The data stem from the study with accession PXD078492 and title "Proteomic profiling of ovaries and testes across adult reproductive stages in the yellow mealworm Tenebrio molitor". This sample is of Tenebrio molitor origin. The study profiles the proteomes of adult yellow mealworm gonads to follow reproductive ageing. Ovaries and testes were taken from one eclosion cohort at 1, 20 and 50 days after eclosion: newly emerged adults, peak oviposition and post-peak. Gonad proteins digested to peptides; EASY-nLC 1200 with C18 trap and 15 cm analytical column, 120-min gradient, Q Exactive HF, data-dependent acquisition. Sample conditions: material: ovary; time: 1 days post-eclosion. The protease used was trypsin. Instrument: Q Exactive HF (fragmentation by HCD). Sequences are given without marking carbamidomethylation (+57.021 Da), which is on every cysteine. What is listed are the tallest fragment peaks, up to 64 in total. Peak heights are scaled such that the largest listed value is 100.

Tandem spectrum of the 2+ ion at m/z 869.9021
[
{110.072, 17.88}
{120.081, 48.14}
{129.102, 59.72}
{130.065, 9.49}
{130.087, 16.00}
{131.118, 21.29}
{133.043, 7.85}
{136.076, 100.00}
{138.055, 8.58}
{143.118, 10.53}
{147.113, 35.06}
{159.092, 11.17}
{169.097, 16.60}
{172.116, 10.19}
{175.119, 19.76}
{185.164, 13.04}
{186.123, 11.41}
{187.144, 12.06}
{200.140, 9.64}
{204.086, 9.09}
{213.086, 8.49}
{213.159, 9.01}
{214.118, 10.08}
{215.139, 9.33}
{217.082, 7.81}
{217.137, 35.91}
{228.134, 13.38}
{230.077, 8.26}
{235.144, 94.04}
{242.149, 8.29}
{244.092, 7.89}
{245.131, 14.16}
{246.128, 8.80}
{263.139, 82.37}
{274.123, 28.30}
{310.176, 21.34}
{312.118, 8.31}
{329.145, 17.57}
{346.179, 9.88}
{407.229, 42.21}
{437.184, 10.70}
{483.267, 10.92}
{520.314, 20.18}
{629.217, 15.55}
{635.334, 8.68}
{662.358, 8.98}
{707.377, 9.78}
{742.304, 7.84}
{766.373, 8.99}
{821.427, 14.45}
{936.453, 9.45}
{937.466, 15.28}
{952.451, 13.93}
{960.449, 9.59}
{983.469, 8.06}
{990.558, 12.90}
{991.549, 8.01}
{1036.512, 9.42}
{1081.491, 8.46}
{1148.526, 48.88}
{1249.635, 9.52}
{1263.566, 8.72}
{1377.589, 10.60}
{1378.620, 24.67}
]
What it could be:
1) VYVNDPDDWDLPYK, 99%
Mods: none
Chemical formula: C81H111N17O26
Intensity explained: 56%
Cleavages seen: 11 of 13
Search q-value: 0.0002
From protein: Uncharacterized protein (GEV33_002121, A0A8J6HU22)
Organism: Tenebrio molitor
Neutral mass: 1737.790 Da
Peak labels: 136.076: imm Y, 235.144: a2, 263.139: b2, 129.102: y1-H2O, 1148.526: y9, 407.229: y3, 147.113: y1, 310.176: y2, 520.314: y4, 329.145: int VND, 130.087: y1-NH3, 629.217: int PDDWD, 821.427: y6, 245.131: b2-H2O, 186.123: int VN-CO, 159.092: imm W, 1377.589: y11, 214.118: int VN, 936.453: y7, 1263.566: y10, 635.334: y5, 213.086: int DP, 230.077: int ND, 742.304: int PDDWDL